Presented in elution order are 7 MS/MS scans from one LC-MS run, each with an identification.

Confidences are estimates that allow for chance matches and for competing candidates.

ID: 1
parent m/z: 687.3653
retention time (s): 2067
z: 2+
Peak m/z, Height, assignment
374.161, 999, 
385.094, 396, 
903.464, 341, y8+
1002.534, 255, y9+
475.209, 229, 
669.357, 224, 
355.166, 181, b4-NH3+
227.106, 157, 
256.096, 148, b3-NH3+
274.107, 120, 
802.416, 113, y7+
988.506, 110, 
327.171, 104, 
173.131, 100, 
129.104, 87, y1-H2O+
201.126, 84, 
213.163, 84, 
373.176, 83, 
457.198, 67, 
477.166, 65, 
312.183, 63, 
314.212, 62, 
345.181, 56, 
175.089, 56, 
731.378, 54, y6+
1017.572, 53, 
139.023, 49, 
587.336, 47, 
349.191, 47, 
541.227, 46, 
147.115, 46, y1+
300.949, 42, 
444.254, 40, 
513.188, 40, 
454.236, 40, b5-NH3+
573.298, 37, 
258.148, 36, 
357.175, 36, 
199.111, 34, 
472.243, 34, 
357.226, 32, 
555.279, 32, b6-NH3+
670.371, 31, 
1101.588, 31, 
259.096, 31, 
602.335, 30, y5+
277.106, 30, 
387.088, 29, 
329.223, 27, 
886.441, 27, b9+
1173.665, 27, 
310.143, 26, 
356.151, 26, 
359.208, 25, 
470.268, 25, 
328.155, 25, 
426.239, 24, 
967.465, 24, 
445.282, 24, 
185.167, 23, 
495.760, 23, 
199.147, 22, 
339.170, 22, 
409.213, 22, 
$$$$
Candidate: NGTVVTAENNNIK
P(correct): 99%
Chemical formula: C56H96N18O22
Precursor mass error: +15.6 ppm
Measured neutral mass: 1372.716 Da
Further peaks fit a co-eluting peptide: TVGVISEDKIQGK [z=2] - 201.126 [b2+] | 258.148 [b3+] | 445.282 [y4+] | 1017.572 [y9+] | 1173.665 [y11+]

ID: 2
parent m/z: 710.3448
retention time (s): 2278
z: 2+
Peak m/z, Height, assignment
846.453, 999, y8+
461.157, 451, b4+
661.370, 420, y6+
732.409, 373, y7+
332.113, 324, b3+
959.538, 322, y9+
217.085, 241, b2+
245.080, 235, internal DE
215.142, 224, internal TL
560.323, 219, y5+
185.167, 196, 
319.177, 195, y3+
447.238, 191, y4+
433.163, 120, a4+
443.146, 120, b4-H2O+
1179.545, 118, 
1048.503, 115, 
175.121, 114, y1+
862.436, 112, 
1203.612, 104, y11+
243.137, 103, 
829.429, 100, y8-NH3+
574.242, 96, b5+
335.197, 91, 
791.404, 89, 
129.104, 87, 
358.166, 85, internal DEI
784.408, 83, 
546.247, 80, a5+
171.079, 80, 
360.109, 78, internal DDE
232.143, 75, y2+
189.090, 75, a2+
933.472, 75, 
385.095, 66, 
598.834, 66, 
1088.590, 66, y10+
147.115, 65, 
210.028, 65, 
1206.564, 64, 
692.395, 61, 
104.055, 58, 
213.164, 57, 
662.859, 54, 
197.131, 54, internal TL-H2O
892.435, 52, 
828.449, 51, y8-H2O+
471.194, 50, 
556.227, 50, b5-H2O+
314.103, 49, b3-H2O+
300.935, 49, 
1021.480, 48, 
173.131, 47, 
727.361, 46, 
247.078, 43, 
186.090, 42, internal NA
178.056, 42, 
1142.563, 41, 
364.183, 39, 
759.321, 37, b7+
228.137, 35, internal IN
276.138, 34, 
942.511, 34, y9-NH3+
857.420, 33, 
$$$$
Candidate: TDDEINATLQSGR
P(correct): 90%
Chemical formula: C56H94N18O25
Precursor mass error: +8.0 ppm
Protein's organism: Leuconostoc gelidum
Measured neutral mass: 1418.675 Da
Further peaks fit a co-eluting peptide: EIMDAANDTGASVK [z=2] - 147.115 [y1+] | 243.137 [b2+] | 791.404 [y8+] | 862.436 [y9+] | 933.472 [y10+] | 1048.503 [y11+] | 1179.545 [y12+]

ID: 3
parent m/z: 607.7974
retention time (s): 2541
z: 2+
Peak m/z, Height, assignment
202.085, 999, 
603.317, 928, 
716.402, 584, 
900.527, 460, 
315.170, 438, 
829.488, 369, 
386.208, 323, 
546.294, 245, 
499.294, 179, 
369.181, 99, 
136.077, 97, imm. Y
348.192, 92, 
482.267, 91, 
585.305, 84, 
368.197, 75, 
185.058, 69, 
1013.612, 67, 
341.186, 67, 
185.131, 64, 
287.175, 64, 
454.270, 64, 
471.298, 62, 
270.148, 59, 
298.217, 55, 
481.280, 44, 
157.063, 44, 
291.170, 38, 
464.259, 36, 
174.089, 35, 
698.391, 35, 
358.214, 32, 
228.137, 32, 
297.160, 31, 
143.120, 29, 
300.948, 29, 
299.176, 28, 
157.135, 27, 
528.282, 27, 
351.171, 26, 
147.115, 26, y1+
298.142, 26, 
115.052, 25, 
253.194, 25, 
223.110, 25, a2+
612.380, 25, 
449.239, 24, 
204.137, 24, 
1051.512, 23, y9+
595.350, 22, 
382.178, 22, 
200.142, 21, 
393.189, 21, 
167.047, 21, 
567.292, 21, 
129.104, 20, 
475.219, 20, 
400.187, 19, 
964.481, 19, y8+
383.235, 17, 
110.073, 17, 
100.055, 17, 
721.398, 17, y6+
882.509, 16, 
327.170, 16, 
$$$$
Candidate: YSDQAQDFLK
P(correct): 90%
Chemical formula: C54H79N13O19
Precursor mass error: +15.4 ppm
Measured neutral mass: 1213.580 Da

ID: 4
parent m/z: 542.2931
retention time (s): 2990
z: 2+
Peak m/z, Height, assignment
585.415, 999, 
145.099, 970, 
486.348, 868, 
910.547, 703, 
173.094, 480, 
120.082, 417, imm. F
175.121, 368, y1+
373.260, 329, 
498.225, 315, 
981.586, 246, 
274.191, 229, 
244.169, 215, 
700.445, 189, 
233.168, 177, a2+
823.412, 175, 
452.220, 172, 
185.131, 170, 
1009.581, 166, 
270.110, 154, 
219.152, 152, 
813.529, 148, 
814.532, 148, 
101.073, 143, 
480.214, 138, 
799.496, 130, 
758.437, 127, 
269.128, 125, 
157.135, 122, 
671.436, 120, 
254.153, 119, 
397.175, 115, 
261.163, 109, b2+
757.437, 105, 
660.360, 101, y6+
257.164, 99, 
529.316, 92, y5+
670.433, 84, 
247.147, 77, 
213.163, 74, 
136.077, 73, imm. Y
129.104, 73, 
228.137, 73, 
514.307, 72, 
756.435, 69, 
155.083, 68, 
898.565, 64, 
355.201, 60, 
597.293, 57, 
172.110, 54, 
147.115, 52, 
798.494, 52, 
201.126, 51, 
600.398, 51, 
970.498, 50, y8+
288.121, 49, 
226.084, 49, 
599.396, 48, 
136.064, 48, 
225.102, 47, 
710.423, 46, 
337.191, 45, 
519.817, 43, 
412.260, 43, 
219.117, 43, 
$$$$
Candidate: IFYMSVAPR
P(correct): 90%
Chemical formula: C51H78N12O12S
Precursor mass error: +12.3 ppm
Measured neutral mass: 1082.572 Da

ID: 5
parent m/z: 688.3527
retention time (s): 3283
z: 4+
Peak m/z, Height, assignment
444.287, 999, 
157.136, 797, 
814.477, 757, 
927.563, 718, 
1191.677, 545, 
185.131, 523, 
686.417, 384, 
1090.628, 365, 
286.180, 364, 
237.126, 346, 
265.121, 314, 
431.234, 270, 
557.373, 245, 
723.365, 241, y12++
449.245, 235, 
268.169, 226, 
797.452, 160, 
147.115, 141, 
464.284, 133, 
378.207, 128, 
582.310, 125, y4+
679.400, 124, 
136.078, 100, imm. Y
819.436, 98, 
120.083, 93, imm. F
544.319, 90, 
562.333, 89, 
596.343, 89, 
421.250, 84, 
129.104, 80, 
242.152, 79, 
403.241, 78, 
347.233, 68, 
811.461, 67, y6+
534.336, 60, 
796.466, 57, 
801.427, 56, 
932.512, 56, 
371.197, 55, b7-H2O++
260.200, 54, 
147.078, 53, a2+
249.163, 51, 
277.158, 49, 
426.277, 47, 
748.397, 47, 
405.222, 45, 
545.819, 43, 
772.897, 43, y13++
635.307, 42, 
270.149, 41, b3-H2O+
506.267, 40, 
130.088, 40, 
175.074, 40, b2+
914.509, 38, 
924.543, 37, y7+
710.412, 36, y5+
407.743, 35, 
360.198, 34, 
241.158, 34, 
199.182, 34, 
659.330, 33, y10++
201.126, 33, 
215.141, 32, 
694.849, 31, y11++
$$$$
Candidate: SSLDDKIEGFNVGADDYLTKPFYR
P(correct): 90%
Chemical formula: C124H184N30O41
Precursor mass error: +21.1 ppm
Measured neutral mass: 2749.382 Da

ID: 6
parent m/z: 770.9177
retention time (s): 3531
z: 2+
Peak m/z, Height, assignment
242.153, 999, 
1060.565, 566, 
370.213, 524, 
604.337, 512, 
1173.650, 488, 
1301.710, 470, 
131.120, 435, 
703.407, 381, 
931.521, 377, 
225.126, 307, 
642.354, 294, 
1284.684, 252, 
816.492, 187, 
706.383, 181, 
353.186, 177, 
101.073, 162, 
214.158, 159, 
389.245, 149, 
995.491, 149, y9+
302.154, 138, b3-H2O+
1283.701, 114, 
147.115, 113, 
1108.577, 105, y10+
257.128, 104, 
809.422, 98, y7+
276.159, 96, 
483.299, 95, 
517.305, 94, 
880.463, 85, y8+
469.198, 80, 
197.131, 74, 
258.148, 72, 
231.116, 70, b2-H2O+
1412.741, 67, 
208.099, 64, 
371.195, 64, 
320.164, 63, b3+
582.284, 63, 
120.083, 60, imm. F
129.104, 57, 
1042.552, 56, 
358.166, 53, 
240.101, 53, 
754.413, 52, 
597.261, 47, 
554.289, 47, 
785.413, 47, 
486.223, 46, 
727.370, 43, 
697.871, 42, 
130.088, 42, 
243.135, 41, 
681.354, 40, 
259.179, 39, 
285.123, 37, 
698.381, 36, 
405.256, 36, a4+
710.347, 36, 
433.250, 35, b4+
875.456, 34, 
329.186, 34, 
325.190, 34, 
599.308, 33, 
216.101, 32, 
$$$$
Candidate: FTALLDAGFTDTLR
P(correct): 90%
Chemical formula: C70H109N17O22
Precursor mass error: +17.9 ppm
Measured neutral mass: 1539.821 Da

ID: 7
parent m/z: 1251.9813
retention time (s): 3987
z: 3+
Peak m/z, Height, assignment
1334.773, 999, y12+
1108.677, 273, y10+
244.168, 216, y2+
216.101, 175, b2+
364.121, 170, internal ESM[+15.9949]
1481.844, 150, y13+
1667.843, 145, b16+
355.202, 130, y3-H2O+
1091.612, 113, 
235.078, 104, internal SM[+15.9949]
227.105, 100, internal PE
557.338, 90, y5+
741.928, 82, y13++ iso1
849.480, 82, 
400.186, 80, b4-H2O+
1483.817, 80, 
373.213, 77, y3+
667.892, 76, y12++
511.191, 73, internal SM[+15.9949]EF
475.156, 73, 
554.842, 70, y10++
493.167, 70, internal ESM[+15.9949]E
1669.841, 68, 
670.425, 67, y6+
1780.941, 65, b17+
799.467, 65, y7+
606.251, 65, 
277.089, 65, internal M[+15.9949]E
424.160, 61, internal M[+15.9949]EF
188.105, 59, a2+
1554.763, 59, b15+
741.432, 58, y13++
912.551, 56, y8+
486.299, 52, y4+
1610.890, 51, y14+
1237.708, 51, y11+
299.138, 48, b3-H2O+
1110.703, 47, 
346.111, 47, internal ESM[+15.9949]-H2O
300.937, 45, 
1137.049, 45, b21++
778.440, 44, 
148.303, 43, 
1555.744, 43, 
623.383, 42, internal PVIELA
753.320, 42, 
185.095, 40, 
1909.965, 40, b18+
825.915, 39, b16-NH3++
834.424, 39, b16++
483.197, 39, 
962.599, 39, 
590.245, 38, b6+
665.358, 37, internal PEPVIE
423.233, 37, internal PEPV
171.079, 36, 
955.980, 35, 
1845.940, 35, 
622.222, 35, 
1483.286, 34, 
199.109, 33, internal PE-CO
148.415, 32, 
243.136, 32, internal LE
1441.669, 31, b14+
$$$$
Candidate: NTTTGDSLTAVDHQLILESM[+15.9949]EFPEPVIELAIEPK
P(correct): 99%
Chemical formula: C165H265N39O58S
Precursor mass error: +13.7 ppm
Protein's organism: Leuconostoc gelidum
Measured neutral mass: 3752.922 Da

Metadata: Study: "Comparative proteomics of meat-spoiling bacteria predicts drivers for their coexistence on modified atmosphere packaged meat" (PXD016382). Sample conditions: material: bacterial cells; medium: meat simulation medium; time: exponential growth phase. Proteins were subjected to digestion with trypsin. Mass spectrometer: Q Exactive HF-X. Fragmentation method: HCD.